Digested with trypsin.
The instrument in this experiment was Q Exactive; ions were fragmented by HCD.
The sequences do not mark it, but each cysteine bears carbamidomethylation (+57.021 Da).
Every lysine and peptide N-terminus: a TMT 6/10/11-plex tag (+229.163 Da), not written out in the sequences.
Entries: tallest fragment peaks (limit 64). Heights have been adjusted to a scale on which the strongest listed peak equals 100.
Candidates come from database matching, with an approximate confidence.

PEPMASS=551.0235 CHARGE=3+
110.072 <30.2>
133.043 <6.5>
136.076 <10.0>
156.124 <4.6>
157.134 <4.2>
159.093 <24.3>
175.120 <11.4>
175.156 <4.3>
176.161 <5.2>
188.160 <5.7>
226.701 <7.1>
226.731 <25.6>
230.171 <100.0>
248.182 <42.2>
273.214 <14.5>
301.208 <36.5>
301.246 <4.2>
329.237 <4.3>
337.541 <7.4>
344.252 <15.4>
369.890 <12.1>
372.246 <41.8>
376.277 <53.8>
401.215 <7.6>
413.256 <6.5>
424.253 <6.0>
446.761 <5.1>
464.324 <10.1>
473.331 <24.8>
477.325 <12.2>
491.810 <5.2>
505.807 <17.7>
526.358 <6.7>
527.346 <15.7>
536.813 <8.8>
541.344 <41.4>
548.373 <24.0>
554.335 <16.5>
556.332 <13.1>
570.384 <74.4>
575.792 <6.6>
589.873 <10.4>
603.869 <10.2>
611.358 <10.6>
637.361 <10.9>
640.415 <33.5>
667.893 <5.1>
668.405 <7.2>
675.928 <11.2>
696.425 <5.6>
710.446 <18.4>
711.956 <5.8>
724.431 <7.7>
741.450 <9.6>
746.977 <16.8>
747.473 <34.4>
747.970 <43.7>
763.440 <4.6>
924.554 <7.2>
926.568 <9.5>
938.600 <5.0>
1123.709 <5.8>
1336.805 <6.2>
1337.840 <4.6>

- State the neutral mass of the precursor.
  The expression (m/z − 1.00728) × 3 evaluates to 1650.049 Da.

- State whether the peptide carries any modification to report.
  Modifications to report: none.

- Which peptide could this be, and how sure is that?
    AAPSPAKPPK, fairly high

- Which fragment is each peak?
  230.171 tag ion; 273.214 a1; 301.208 b1; 344.252 a2; 372.246 b2; 376.277 y1; 464.324 y4^2; 473.331 y2; 526.358 int PAK; 541.344 b7^2; 548.373 y6^2; 556.332 b4; 570.384 y3; 589.873 b8^2; 640.415 y8^2; 675.928 y9^2; 710.446 int PSPAK

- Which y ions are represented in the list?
  y1, y2, y3, y4, y6, y8 and y9.